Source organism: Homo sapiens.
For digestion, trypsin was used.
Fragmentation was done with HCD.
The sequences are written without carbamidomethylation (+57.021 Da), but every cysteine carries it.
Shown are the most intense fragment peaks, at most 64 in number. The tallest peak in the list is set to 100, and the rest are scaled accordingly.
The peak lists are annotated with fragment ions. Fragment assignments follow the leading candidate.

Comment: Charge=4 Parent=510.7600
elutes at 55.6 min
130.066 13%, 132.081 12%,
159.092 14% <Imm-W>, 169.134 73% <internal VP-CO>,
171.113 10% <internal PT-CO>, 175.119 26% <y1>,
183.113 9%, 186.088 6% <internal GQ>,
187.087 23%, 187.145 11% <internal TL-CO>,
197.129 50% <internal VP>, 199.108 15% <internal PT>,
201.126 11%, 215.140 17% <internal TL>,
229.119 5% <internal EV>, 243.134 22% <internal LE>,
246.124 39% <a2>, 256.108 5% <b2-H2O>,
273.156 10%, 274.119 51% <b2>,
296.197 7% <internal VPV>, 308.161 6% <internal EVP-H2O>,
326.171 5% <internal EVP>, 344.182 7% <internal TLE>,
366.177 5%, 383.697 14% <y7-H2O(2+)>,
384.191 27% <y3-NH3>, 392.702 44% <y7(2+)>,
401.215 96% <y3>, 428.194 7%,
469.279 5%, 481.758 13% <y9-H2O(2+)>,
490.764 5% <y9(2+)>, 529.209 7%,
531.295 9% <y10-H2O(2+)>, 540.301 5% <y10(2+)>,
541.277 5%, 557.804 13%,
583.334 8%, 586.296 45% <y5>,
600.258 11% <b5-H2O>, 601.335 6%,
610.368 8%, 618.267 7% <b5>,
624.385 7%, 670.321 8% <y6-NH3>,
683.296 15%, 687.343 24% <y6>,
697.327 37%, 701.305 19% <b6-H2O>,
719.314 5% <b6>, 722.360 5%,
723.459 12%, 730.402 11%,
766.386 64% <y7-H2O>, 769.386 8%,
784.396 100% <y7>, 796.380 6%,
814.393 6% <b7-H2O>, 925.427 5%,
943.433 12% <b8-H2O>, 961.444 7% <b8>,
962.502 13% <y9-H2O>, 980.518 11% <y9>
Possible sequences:
#1 SWSWATLEVPVPTGQPER, secure
Mods: none
Calculated monoisotopic mass: 2039.0112 Da
Share of listed intensity explained: 79%
Cleavages seen: 10 of 17
Order taken from the database: S1-W2, S3-A5, L7-E8, P10-V11, G14-Q15, P16-E17